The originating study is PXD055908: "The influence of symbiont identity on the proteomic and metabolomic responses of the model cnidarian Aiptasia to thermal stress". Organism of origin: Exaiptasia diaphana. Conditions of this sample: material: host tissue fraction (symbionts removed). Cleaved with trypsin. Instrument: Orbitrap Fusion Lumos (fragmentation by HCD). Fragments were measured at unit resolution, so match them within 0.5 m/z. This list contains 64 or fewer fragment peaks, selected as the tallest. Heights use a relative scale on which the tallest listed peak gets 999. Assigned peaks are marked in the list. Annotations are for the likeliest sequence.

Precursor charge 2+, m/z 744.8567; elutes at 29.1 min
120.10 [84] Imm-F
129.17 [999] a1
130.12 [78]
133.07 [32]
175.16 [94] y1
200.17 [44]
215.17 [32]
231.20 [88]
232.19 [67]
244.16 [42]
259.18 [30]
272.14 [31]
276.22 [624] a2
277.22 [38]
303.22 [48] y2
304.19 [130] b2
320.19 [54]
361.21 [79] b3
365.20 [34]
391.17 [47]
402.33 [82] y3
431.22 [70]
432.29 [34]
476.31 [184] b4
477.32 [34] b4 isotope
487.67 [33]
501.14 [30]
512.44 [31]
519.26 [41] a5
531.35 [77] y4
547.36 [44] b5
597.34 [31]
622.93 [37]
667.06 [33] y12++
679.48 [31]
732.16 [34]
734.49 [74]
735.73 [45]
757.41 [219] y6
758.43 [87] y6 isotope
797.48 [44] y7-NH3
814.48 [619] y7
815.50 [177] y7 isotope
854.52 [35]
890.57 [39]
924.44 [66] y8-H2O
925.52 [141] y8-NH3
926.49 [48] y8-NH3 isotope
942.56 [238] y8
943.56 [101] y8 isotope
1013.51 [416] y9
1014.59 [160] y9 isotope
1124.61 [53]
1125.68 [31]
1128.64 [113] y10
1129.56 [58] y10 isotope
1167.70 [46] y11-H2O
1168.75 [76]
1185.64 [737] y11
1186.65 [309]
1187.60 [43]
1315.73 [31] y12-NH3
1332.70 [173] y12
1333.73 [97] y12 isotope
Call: (cam)-VFGDAQGPEEVQR (85%)
Modified residues: carbamidomethylation on the N-terminus; Elemental formula: C63H97N19O23; Monoisotopic mass: 1487.7005 Da; Precursor mass error: -1.1 ppm; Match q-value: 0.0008; Measured neutral mass: 1487.699 Da; Order not shown by the fragments: P8-E9